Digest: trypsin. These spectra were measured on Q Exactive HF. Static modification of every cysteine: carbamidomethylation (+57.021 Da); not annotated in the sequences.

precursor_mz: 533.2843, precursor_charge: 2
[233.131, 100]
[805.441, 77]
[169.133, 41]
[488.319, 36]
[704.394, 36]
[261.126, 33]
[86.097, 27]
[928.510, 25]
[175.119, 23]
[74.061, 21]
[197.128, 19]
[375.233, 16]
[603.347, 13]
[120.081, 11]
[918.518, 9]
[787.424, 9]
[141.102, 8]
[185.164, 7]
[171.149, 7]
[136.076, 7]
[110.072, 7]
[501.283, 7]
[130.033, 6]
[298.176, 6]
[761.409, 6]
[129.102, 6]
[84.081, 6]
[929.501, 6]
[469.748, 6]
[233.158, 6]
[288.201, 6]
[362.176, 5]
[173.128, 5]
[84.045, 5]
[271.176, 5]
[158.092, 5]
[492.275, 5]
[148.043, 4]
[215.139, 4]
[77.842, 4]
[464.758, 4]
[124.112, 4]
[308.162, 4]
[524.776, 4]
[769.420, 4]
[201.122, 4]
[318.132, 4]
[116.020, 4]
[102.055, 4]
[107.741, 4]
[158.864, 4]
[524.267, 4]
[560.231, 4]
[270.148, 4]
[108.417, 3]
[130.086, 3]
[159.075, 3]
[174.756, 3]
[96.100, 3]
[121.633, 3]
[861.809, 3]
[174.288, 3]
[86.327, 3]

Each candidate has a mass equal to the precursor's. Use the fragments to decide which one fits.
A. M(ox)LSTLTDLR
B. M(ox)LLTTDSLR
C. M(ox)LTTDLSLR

C, peptide M(ox)LTTDLSLR.

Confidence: near certain
Labelled peaks:
T immonium 74.06
L/I immonium 86.10
y1-17 158.09
LS-28 internal 173.13
y1 175.12
b2-64 197.13
LS internal 201.12
LT internal 215.14
a2 233.13
b2 261.13
y2-17 271.18
y2 288.20
b3-64 298.18
b3 362.18
y3 375.23
y4 488.32
parent-64^2+ 501.28
parent-17^2+ 524.78
b5-18 560.23
y5 603.35
y6 704.39
y7-18 787.42
y7 805.44
y8 918.52